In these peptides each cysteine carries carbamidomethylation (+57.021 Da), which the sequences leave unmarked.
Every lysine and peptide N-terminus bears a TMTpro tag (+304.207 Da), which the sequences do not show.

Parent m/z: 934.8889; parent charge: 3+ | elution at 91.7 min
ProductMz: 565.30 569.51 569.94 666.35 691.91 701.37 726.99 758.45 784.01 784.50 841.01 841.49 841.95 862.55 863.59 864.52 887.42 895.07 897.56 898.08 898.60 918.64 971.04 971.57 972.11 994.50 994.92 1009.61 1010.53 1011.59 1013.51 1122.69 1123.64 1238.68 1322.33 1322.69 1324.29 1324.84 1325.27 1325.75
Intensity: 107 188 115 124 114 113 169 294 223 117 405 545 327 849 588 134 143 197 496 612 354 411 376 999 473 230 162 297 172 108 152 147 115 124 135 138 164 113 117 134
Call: EATVKPFAIDIFPVTNK 0.99
Mods: only the fixed ones
Formula: C113[13C]21H215N23[15N]6O34
Calculated mass: 2801.6513 Da
Bonds covered: 7 of 16
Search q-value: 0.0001
Source protein: Inactive C-alpha-formylglycine-generating enzyme 2 (SUMF2, Q8NBJ7)
Residues: 56-72
Observed mass: 2801.645 Da
Identified fragments: 565.30 (y2), 569.51 (b5^2), 666.35 (y3), 726.99 (b8^2), 841.49 (b10^2), 862.55 (y5), 863.59 (y5 iso1), 897.56 (b11^2), 971.57 (b12^2), 1009.61 (y6), 1010.53 (y6 iso1), 1122.69 (y7), 1123.64 (y7 iso1)

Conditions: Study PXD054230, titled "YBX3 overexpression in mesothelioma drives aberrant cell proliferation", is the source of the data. This one is from Homo sapiens. Experimental condition: material: cultured cells; mixed conditions: mesothelioma patient-derived cell lines 7T, 8T, 13T and healthy primary control cells. Digestion enzyme: trypsin. Fragmentation was carried out by CID, with Orbitrap Fusion Lumos as the instrument. Fragment tolerance: 0.5 m/z.